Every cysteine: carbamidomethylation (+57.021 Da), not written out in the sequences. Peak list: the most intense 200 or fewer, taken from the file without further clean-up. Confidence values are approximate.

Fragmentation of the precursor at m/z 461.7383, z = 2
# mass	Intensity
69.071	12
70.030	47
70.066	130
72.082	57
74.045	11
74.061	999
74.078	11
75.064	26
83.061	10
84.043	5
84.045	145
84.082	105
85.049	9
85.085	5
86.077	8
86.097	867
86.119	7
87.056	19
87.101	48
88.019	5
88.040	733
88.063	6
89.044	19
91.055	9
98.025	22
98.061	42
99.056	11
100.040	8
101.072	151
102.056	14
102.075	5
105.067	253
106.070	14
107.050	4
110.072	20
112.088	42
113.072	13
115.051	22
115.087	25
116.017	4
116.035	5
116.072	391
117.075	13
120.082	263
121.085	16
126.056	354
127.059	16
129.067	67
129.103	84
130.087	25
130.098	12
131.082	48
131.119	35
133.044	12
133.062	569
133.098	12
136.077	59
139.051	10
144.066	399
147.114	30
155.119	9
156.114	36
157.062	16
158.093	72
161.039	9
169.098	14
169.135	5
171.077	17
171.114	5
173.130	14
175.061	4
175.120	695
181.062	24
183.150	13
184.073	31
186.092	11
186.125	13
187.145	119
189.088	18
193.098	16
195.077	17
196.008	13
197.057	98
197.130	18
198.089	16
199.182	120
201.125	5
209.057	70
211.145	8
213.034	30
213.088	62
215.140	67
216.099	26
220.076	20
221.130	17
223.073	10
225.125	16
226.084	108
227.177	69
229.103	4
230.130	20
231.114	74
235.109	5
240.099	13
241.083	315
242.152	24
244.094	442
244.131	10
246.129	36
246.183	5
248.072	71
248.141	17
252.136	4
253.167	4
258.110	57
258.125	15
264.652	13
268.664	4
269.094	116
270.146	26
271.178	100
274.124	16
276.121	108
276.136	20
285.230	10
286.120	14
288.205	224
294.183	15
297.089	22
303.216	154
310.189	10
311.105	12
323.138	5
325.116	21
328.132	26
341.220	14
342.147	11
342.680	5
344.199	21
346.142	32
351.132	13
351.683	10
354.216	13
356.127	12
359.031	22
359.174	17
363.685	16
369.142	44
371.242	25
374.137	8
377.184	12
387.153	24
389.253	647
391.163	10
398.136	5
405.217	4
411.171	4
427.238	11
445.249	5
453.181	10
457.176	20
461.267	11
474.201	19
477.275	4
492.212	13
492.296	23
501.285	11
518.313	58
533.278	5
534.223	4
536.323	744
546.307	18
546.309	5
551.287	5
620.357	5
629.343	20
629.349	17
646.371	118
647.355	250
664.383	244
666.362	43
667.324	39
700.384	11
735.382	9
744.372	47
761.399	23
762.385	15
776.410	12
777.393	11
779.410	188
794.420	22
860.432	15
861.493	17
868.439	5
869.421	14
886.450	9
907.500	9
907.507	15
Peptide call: (+42.01)-TDQFTIR
Certainty: 0.90
Not ruled out: none
Error: +7.0 ppm | Intensity explained: 65% | Cleavages seen: 6 of 6 | Source protein: 40S ribosomal protein S24 (PF3D7_0519400, Q8I3R6) | Location: 2-8
Assigned peaks:
* 74.061 = imm. T
* 75.064 = imm. T M+1
* 84.045 = imm. Q-17
* 85.049 = imm. Q-17 M+1
* 86.097 = imm. L/I
* 87.101 = imm. L/I M+1
* 88.040 = imm. D
* 89.044 = imm. D M+1
* 101.072 = imm. Q
* 102.075 = imm. Q M+1
* 112.088 = imm. R-17
* 116.072 = a1
* 117.075 = a1 M+1
* 120.082 = imm. F
* 121.085 = imm. F M+1
* 144.066 = b1
* 158.093 = y1-17
* 175.120 = y1
* 187.145 = int TI-28
* 197.130 = int TI-18
* 215.140 = int TI
* 216.099 = int DQ-28
* 241.083 = b2-18
* 244.094 = int DQ
* 248.141 = int QF-28
* 268.664 = y4^2
* 271.178 = y2-17
* 276.136 = int QF
* 288.205 = y2
* 359.174 = int QFT-18
* 369.142 = b3-18
* 371.242 = y3-18
* 377.184 = int QFT
* 387.153 = b3
* 389.253 = y3
* 391.163 = int DQF
* 492.212 = int DQFT
* 518.313 = y4-18
* 534.223 = b4
* 536.323 = y4
* 646.371 = y5-18
* 647.355 = y5-17
* 664.383 = y5
* 761.399 = y6-18
* 762.385 = y6-17
* 779.410 = y6

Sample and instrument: Organism of origin: Plasmodium falciparum 3D7. Conditions of this sample: strain: 3D7; genotype: PfMed31 HA-tagged; treatment: bait: PfMed31-HA. Protein digestion was performed with trypsin. Spectrometer: Q Exactive.